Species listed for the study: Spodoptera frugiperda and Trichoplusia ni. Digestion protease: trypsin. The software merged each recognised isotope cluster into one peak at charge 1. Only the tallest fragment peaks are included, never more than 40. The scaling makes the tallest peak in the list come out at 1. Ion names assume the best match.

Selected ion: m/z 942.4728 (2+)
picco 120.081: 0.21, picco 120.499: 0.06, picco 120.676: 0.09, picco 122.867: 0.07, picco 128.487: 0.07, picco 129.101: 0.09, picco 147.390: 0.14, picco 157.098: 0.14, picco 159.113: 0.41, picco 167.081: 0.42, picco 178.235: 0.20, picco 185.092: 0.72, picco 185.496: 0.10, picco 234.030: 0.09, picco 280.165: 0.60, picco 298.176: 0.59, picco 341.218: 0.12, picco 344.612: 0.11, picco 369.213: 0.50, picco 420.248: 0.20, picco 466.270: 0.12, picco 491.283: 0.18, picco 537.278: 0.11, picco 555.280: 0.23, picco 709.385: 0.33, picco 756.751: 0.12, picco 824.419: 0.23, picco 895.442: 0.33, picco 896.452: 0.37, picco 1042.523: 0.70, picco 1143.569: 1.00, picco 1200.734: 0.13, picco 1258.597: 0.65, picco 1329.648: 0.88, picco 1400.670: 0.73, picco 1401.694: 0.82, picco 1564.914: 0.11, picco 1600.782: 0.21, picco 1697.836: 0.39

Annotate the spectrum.
120.08 immonium F, 129.10 y1-H2O, 157.10 int. PS-CO, 159.11 a2, 167.08 int. PS-H2O, 185.09 int. PS, 280.17 int. PSL-H2O, 298.18 int. PSL, 369.21 int. PSLA, 420.25 y4, 466.27 b5-H2O, 491.28 y5, 555.28 int. PSLAAD, 709.39 y7, 824.42 y8, 895.44 y9, 896.45 y9 M+1, 1042.52 y10, 1143.57 y11, 1258.60 y12, 1329.65 y13, 1400.67 y14, 1600.78 y16, 1697.84 y17

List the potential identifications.
* SVPSLAADTFADAFASSVK (confident, 99%)